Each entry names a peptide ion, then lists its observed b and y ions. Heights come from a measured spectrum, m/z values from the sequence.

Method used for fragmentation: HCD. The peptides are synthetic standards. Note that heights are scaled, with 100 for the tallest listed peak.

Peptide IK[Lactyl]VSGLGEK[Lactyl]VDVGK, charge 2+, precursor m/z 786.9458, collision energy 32
147.1128	6	y1
204.1343	18	y2
303.2027	8	y3
314.2074	100	b2
418.2296	14	y4
500.3079	3	b4
517.2980	10	y5
528.8004	1	b9 2+
537.2955	1	y10 2+
557.3293	12	b5
578.3346	1	b10 2+
580.8115	1	y11 2+
670.4134	2	b6
717.4141	6	y6
727.4349	4	b7
846.4567	4	y7
856.4775	2	b8
903.4782	21	y8
1016.5623	5	y9
1056.5935	3	b9
1073.5837	11	y10
1155.6620	1	b10
1160.6157	29	y11
1259.6842	47	y12
1270.6890	1	b11
1459.8003	1	y13

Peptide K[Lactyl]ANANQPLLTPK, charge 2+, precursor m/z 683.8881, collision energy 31
147.1128	61	y1
244.1656	100	y2
272.1605	86	b2
345.2133	20	y3
386.2034	52	b3
457.2405	26	b4
562.3090	2	b10 2+
571.2834	10	b5
668.4341	34	y6
699.3420	17	b6
796.3948	5	b7
796.4927	13	y7
910.5356	5	y8
981.5728	14	y9
1022.5629	5	b9
1095.6157	23	y10
1166.6528	6	y11

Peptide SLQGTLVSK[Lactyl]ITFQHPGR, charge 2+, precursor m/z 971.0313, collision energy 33
175.1190	18	y1
201.1234	9	b2
232.1404	6	y2
329.1932	67	y3
386.2034	4	b4
466.2521	26	y4
478.2591	4	y8 2+
487.2511	6	b5
594.3107	12	y5
600.3351	6	b6
741.3791	18	y6
806.9383	6	b14 2+
806.9439	6	y14 2+
842.4268	48	y7
955.5108	36	y8
1155.6270	24	y9
1242.6589	100	y10
1341.7274	54	y11
1454.8114	25	y12
1555.8591	4	y13
1612.8694	20	b14
1612.8806	20	y14

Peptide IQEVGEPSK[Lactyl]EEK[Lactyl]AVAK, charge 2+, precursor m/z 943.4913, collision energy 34
147.1128	20	y1
218.1499	16	y2
242.1499	95	b2
317.2183	5	y3
371.1925	84	b3
388.2554	15	y4
470.2609	5	b4
527.2824	6	b5
588.3715	13	y5
615.8325	17	y10 2+
656.3250	4	b6
717.4141	8	y6
846.4567	11	y7
1046.5729	10	y8
1133.6049	9	y9
1230.6576	100	y10
1359.7002	14	y11
1416.7217	58	y12
1515.7900	10	y13
1644.8326	11	y14

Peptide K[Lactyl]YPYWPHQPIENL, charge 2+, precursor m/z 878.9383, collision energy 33
132.1019	9	y1
246.1448	19	y2
364.1867	55	b2
375.1874	8	y3
454.2211	10	b6 2+
461.2395	18	b3
488.2715	2	y4
585.3243	61	y5
624.3028	6	b4
697.3486	7	y11 2+
713.3828	21	y6
810.3821	43	b5
850.4418	31	y7
907.4349	4	b6
947.4945	100	y8
1044.4938	4	b7
1133.5739	34	y9
1172.5524	9	b8
1269.6051	5	b9
1296.6372	11	y10
1382.6892	4	b10
1393.6899	99	y11
1511.7318	2	b11
1556.7533	3	y12

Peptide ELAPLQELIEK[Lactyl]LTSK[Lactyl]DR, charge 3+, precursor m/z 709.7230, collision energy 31
175.1190	38	y1
243.1339	17	b2
290.1459	8	y2
314.1711	6	b3
396.2165	2	y6 2+
490.2620	14	y3
496.2746	6	y7 2+
560.7958	8	y8 2+
577.2940	36	y4
617.3379	10	y9 2+
678.3417	100	y5
791.4258	94	y6
802.4305	1	y12 2+
991.5419	47	y7
999.5595	1	y16 2+
1120.5845	29	y8
1233.6685	2	y9
1475.7952	1	y11

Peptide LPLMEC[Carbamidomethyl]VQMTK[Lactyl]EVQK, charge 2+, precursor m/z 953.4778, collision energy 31
147.1128	32	y1
211.1441	100	b2
275.1714	30	y2
324.2282	40	b3
374.2398	26	y3
455.2686	12	b4
468.2469	4	y7 2+
503.2824	19	y4
532.2762	1	y8 2+
584.3112	17	b5
703.3985	20	y5
744.3419	1	b6
791.8673	1	y12 2+
804.4462	15	y6
935.4866	23	y7
1063.5452	22	y8
1162.6136	12	y9
1322.6443	1	y10

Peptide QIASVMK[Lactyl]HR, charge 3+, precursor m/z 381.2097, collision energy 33
156.5926	10	y2 2+
175.1190	64	y1
242.1499	28	b2
312.1779	45	y2
322.1709	24	y4 2+
371.7051	13	y5 2+
415.2211	11	y6 2+
450.7396	5	y7 2+
512.2939	75	y3
643.3344	100	y4
742.4028	22	y5
829.4349	13	y6

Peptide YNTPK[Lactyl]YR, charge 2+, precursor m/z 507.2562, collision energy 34
175.1190	16	y1
278.1135	31	b2
318.1792	24	y4 2+
338.1823	13	y2
368.7030	3	y5 2+
379.1612	5	b3
538.2984	14	y3
635.3511	100	y4
736.3988	41	y5
850.4418	23	y6

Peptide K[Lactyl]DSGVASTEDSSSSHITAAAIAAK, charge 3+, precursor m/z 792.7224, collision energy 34
147.1128	48	y1
218.1499	39	y2
289.1870	26	y3
316.1503	100	b2
403.1823	27	b3
460.2038	43	b4
473.3082	26	y5
615.3824	22	y7
657.8542	15	y14 2+
715.3677	16	y15 2+
716.4301	55	y8
829.5142	32	y9
830.4128	16	y17 2+
873.9288	35	y18 2+
909.4474	70	y19 2+
966.5731	16	y10
1031.0084	28	y22 2+
1140.6372	23	y12
1227.6692	26	y13
1314.7012	21	y14

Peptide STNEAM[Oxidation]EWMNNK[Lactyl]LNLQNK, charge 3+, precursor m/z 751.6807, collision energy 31
131.0815	3	y2 2+
147.1128	70	y1
189.0870	27	b2
261.1557	100	y2
303.1299	10	b3
389.2143	28	y3
432.1725	28	b4
502.2984	9	y4
503.2096	5	b5
522.2958	3	y8 2+
579.3173	9	y9 2+
616.3413	35	y5
729.4254	44	y6
762.8083	3	b12 2+
802.3985	8	y12 2+
929.5414	12	y7
1043.5844	9	y8
1083.5013	2	y17 2+
1157.6273	16	y9